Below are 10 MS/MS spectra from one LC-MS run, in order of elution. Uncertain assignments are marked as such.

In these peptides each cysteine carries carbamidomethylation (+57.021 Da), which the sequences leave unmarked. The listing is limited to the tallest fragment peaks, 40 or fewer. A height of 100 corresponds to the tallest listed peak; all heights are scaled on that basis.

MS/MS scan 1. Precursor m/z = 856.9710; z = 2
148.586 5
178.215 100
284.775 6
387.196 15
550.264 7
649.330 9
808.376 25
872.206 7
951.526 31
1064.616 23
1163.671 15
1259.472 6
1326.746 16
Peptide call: (pyro)-QFKYGNQLVRLAHR
Match probability: 0.60
Not ruled out: something else 0.40
Precursor neutral mass: 1711.927 Da
Peaks accounted for: {"b3": 387.196, "b4": 550.264, "y10": 1163.671, "y11": 1326.746}

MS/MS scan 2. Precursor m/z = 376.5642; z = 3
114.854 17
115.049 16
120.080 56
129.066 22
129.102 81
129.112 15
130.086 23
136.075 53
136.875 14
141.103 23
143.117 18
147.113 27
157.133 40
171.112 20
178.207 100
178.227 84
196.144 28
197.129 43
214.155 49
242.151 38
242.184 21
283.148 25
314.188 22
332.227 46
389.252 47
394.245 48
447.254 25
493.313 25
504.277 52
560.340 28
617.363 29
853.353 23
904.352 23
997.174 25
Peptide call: QILGVIDK(gg)K
Match probability: 0.99
Taxon: Homo sapiens
Precursor neutral mass: 1126.671 Da
Order not fixed by the main ion series: Q1-I2, L3-V5
Peaks accounted for: {"y1-H2O": 129.102, "y1-NH3": 130.086, "y1": 147.113, "a2": 214.155, "b2": 242.151, "y2": 389.252, "b4-H2O": 394.245, "b5-H2O": 493.313, "y3": 504.277, "y4": 617.363}

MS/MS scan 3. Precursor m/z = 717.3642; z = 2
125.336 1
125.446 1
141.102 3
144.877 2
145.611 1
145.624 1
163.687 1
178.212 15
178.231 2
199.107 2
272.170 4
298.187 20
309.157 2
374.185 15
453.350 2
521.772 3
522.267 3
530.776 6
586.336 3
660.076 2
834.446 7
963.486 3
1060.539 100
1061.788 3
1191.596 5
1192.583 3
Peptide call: K(gg)MPETFSNLPR
Match probability: 0.99
Taxon: Homo sapiens
Precursor neutral mass: 1432.714 Da
Order not fixed by the main ion series: T5-F6, S7-L9, P10-R11
Peaks accounted for: {"y2": 272.170, "b2": 374.185, "y9-H2O(2+)": 521.772, "y9-NH3(2+)": 522.267, "y9(2+)": 530.776, "y5": 586.336, "y7": 834.446, "y8": 963.486, "y9": 1060.539, "y10": 1191.596}

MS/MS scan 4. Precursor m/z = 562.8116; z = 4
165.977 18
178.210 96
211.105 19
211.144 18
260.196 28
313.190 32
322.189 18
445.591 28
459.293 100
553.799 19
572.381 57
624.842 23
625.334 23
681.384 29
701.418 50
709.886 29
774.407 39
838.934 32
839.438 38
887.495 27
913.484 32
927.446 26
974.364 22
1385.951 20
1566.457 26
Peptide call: VQQM(ox)HRPK(gg)LIGEELAQLK
Match probability: 0.90
Taxon: Homo sapiens
Precursor neutral mass: 2247.217 Da
Order not fixed by the main ion series: V1-L9, A15-Q16, L17-K18
Peaks accounted for: {"b2-NH3": 211.105, "y2": 260.196, "int. LAQ": 313.190, "y4": 459.293, "y5": 572.381, "b9(2+)": 624.842, "b10(2+)": 681.384, "y6": 701.418, "b11(2+)": 709.886, "b12(2+)": 774.407, "b13(2+)": 838.934, "b13(2+) 13C": 839.438, "y8": 887.495}

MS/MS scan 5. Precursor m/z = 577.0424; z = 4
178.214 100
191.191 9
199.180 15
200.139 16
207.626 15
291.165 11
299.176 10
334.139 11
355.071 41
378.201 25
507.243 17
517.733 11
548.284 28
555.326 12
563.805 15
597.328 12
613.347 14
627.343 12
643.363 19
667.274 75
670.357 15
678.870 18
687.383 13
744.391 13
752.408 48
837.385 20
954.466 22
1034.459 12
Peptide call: SRTPLDK(gg)DLINTGICESSGK
Match probability: 0.90
Taxon: Homo sapiens
Precursor neutral mass: 2304.140 Da
Order not fixed by the main ion series: S1-L5, K7-I10, N11-T12, G13-I14, S18-K20
Peaks accounted for: {"y3": 291.165, "y6(2+)": 334.139, "y4": 378.201, "y5": 507.243, "y10-H2O(2+)": 517.733, "b5": 555.326, "b10(2+)": 627.343, "y6": 667.274, "b6": 670.357, "y8": 837.385, "y10-H2O": 1034.459}

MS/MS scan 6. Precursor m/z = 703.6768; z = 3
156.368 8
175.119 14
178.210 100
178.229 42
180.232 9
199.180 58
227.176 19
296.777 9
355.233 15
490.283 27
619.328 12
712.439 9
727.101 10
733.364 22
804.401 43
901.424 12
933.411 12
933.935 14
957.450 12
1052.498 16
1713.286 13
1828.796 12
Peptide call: LLQMK(gg)EEATM(ox)ANEALMR
Match probability: 0.90
Not ruled out: LLQM(ox)K(gg)EEATMANEALMR 0.05
These differ only in where the modification sits.
Taxon: Homo sapiens
Precursor neutral mass: 2108.009 Da
Order not fixed by the main ion series: M4-A8, T9-M10, A14-M16
Peaks accounted for under the best match: {"y1": 175.119, "a2": 199.180, "b2": 227.176, "b3": 355.233, "y4": 490.283, "y5": 619.328, "y6": 733.364, "y7": 804.401, "y8-H2O": 933.411, "y9": 1052.498}

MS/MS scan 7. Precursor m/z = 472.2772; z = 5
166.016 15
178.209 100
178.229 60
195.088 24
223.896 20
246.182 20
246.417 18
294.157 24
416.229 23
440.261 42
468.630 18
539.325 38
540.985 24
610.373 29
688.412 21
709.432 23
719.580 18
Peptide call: STIKFQMKKVLCLAVAVGHVK
Match probability: 0.90
Taxon: Homo sapiens
Precursor neutral mass: 2356.350 Da
Order not fixed by the main ion series: S1-A14, G18-H19, V20-K21
Peaks accounted for: {"y2": 246.182, "int. VGH": 294.157, "y4": 440.261, "y5": 539.325, "y6": 610.373, "y7": 709.432}

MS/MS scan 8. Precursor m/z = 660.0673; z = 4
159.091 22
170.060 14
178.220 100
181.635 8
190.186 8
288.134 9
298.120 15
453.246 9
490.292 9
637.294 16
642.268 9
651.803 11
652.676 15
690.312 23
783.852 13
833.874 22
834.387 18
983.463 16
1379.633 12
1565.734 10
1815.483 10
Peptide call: WQMLIGK(gg)TWTDFEHMETIEK
Match probability: 0.60
Not ruled out: something else 0.40
Precursor neutral mass: 2636.240 Da
Peaks accounted for: {"immonium W": 159.091, "b2-NH3": 298.120, "y4": 490.292, "y11(2+)": 690.312, "y13(2+)": 833.874, "y15(2+)": 983.463, "y11": 1379.633, "y12": 1565.734}

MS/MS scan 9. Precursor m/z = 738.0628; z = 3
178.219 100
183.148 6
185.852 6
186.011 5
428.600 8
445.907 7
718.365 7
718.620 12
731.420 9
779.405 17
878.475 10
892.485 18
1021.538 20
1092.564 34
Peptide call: KFVADGIFK(gg)AELNEFLTR
Match probability: 0.90
Taxon: Homo sapiens
Precursor neutral mass: 2211.167 Da
Order not fixed by the main ion series: K1-I7, N13-R18
Peaks accounted for: {"b7": 731.420, "y6": 779.405, "b8": 878.475, "y7": 892.485, "y8": 1021.538, "y9": 1092.564}

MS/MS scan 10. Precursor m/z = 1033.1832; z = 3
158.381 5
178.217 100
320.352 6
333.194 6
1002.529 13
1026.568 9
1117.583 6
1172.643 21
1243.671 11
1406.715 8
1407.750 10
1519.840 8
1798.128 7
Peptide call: TVDGMQQEGTPYTGILYAGIMLTK(gg)NGPK
Match probability: 0.55
Not ruled out: TVDGMQQEGTPYTGILYAGIMLTKNGPK(gg) 0.05; something else 0.40
These differ only in where the modification sits.
Precursor neutral mass: 3096.528 Da
Peaks accounted for under the best match: {"y8": 1002.529, "y10": 1172.643, "y11": 1243.671, "y13": 1519.840}

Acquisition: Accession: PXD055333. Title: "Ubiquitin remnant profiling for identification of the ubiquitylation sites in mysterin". Species sampled: Homo sapiens. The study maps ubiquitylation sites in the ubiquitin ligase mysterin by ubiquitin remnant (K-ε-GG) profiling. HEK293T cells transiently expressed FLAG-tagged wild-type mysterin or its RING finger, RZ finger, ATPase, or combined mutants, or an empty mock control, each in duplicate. Sample details: strain: HEK293T; material: cells; genotype: mysterin RING finger and RZ finger mutant (H4014N/H4509A) overexpression; extract: K-ε-GG ubiquitin remnant peptide enrichment. The proteins underwent trypsin digestion. Acquired on Orbitrap Fusion Lumos with HCD.